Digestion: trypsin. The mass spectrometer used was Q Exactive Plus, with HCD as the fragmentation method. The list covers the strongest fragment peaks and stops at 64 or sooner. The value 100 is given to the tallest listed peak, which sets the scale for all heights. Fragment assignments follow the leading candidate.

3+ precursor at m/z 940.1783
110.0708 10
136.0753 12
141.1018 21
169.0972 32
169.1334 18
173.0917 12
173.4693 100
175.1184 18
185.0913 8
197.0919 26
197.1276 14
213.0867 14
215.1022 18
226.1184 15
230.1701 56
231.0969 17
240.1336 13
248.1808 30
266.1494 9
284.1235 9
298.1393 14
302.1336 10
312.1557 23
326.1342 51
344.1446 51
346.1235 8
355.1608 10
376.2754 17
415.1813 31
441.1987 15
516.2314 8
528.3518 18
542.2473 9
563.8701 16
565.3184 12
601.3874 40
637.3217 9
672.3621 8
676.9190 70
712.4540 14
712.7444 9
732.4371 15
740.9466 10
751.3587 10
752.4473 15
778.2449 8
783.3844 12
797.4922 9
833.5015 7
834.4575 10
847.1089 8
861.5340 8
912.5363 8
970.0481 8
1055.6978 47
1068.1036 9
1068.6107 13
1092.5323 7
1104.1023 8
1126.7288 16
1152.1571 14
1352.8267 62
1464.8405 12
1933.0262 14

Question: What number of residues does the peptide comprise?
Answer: Residues: 22.

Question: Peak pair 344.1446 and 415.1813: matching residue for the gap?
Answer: Gap of 71.0367 observed, consistent with residue mass 71.0371 for alanine (A).

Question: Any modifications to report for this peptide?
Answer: Yes, the following: acetylation on the N-terminus, a TMT 6/10/11-plex tag on K19 and a TMT 6/10/11-plex tag on K22.

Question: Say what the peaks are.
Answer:
y1: 376.2754
y3: 601.3874
y5: 1055.6978
y5^2+: 528.3518
y6: 1126.7288
y6^2+: 563.8701
y8: 1352.8267
y8^2+: 676.9190
y9^2+: 740.9466
y10^2+: 797.4922
y12^2+: 912.5363
y13^2+: 970.0481
y15^2+: 1068.1036
y17^2+: 1152.1571
b2: 215.1022
b3: 344.1446
b4: 415.1813
b5: 516.2314
y9-NH3^2+: 732.4371
b2-H2O: 197.0919
b3-H2O: 326.1342
int(PA-CO): 141.1018
int(PA): 169.0972
int(PV-CO): 169.1334
int(AT): 173.0917
int(PV): 197.1276
int(TE-H2O): 213.0867
int(QP): 226.1184
int(TE): 231.0969
int(PAP): 266.1494
int(TEA-H2O): 284.1235
int(PEA): 298.1393
int(TEA): 302.1336
int(PVD): 312.1557
int(DET): 346.1235
int(QPE): 355.1608
int(PVDE): 441.1987
int(PVDET): 542.2473
int(PEAPK[TMT6plex]): 752.4473
intact tag: 230.1701
y15^2+ iso1: 1068.6107

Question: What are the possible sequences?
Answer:
1) [Acetyl]-ATEATPAPVDETLQPEAPK[TMT6plex]PQK[TMT6plex] [0.99]

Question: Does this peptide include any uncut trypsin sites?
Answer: Missed sites: 0.